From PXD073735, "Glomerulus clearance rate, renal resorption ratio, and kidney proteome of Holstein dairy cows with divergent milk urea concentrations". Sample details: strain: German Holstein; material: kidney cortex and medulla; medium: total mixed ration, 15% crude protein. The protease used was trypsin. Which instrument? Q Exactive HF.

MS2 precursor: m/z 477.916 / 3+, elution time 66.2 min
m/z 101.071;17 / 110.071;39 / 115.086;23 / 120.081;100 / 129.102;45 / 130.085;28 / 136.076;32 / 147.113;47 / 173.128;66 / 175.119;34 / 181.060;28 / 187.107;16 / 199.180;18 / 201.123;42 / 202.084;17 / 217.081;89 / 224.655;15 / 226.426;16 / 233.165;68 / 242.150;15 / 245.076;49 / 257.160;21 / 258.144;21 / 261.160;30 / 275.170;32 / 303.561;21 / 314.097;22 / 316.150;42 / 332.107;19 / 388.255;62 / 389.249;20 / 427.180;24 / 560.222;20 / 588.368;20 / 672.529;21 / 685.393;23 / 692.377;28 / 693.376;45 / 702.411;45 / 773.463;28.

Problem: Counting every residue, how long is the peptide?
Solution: It has 13 residues.

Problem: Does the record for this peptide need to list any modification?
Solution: No, there is none to report.

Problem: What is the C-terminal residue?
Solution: Lysine, symbol K.

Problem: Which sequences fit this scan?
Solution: DESLDVANSILQK - 99%

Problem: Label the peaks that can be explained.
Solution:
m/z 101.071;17 imm. Q / 110.071;39 ? / 115.086;23 ? / 120.081;100 ? / 129.102;45 y1-H2O / 130.085;28 y1-NH3 / 136.076;32 ? / 147.113;47 y1 / 173.128;66 ? / 175.119;34 ? / 181.060;28 ? / 187.107;16 ? / 199.180;18 ? / 201.123;42 ? / 202.084;17 ? / 217.081;89 a2 / 224.655;15 ? / 226.426;16 ? / 233.165;68 ? / 242.150;15 ? / 245.076;49 b2 / 257.160;21 y2-H2O / 258.144;21 y2-NH3 / 261.160;30 ? / 275.170;32 y2 / 303.561;21 ? / 314.097;22 b3-H2O / 316.150;42 int(SLD) / 332.107;19 b3 / 388.255;62 y3 / 389.249;20 ? / 427.180;24 b4-H2O / 560.222;20 b5 / 588.368;20 y5 / 672.529;21 ? / 685.393;23 y6-NH3 / 692.377;28 ? / 693.376;45 ? / 702.411;45 y6 / 773.463;28 y7.

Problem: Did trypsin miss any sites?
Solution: It has none.